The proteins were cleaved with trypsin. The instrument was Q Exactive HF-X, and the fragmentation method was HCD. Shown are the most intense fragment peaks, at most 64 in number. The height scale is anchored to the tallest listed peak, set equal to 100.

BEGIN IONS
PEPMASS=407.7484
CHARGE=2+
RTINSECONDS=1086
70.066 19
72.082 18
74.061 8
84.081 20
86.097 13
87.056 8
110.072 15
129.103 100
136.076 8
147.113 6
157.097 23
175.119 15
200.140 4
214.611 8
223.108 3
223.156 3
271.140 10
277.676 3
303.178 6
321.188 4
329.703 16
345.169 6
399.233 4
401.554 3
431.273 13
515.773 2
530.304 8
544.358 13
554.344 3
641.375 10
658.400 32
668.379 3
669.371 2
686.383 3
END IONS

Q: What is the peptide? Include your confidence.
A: GVNLQRK (95%)

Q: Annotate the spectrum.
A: 72.082 is V immonium | 84.081 is K-NH3 immonium | 86.097 is L/I immonium | 87.056 is N immonium | 129.103 is a2 | 147.113 is y1 | 157.097 is b2 | 271.140 is b3 | 321.188 is y5-NH3 2+ | 329.703 is y5 2+ | 399.233 is parent-NH3 2+ | 431.273 is y3 | 544.358 is y4 | 641.375 is y5-NH3 | 658.400 is y5 | 668.379 is b6